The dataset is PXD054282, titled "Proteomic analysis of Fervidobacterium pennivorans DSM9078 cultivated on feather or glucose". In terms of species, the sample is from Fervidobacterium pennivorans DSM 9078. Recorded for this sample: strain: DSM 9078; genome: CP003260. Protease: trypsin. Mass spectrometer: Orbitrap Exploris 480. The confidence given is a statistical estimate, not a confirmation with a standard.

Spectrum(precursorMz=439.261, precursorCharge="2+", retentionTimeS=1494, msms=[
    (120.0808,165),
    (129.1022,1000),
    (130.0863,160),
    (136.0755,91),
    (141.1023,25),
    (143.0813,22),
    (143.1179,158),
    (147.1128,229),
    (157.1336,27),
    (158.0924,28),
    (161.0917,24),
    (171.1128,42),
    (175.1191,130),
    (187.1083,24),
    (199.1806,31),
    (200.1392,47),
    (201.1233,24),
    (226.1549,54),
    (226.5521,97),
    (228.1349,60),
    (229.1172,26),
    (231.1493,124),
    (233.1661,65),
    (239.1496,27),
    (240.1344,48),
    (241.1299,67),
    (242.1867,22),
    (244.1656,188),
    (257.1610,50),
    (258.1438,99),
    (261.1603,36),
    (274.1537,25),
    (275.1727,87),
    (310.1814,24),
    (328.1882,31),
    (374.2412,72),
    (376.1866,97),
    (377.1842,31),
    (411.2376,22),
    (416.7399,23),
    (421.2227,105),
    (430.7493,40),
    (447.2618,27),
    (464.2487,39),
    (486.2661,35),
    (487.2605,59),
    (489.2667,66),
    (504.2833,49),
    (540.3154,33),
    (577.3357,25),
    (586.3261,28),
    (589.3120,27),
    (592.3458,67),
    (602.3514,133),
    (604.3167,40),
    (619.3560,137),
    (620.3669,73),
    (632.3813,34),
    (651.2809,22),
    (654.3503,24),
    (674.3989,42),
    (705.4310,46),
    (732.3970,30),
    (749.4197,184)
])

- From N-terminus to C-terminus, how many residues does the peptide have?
  The peptide is 7 residues long.

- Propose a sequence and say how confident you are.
  KFLDVQK
Assignment confidence: almost certain, 99%

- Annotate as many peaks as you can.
  120.08  immonium F
129.10  y1-H2O
130.09  y1-NH3
147.11  y1
257.16  y2-H2O
258.14  y2-NH3
275.17  y2
328.19  internal LDV
374.24  y3
376.19  internal FLD
430.75  p-NH3²⁺
487.26  b4-NH3
489.27  y4
504.28  b4
586.33  b5-NH3
602.35  y5
732.40  y6-NH3
749.42  y6
Probable second peptide in the scan: GLIKGYPK (2+, m/z 438.27): b2 171.11, y2 244.17, y4 464.25, y5 592.35, b6 632.38, y6 705.43